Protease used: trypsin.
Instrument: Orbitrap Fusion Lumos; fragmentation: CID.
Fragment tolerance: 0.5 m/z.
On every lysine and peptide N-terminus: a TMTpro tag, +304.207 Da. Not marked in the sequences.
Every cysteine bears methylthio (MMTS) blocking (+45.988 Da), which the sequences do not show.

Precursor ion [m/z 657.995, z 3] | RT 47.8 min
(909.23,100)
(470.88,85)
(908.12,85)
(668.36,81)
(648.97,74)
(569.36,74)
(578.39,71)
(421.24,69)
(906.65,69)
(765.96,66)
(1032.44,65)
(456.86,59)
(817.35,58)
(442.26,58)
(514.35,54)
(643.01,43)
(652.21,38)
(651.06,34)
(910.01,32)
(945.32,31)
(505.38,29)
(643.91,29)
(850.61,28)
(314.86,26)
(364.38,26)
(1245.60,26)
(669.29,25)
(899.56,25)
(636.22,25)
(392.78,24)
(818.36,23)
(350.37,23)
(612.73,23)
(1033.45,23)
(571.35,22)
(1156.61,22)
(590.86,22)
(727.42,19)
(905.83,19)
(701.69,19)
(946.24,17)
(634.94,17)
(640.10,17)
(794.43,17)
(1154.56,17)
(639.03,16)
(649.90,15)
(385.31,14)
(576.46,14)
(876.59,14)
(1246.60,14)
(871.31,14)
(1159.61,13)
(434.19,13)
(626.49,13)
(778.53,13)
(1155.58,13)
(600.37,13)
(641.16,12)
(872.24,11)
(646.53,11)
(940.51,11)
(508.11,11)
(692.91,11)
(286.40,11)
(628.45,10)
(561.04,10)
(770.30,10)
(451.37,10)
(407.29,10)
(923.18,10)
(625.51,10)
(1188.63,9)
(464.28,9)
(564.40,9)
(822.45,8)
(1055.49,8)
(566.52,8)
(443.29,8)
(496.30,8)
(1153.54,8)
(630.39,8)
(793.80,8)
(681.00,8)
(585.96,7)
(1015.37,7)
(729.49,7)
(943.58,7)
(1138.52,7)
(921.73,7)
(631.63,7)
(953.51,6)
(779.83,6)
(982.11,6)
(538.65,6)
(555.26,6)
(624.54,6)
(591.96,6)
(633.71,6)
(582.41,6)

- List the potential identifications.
  EHGVGGVSQCPEPGLR, 0.99

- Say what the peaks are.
  b2++ or y5++ at 286.40 | b3++ at 314.86 | b4++ at 364.38 | b5++ at 392.78 | b6++ at 421.24 | b1 at 434.19 | y4 at 442.26 | y4 M+1 at 443.29 | b7++ at 470.88 | b8-H2O++ at 505.38 | b8++ at 514.35 | y10++ at 566.52 | b9-H2O++ at 569.36 | y5 or b2 at 571.35 | b9++ at 578.39 | y11-H2O++ at 585.96 | a3 at 600.37 | b3 at 628.45 | parent-H2O+++ at 652.21 | y6 at 668.36 | y6 M+1 at 669.29 | b4 at 727.42 | b12++ at 765.96 | y15++ at 770.30 | y7 at 817.35 | y7 M+1 at 818.36 | b15++ at 899.56 | b7 at 940.51 | y8 at 945.32 | y8 M+1 at 946.24 | y9-NH3 at 1015.37 | y9 at 1032.44 | y9 M+1 at 1033.45 | b9-NH3 at 1138.52 | y11 at 1188.63 | y12 at 1245.60 | y12 M+1 at 1246.60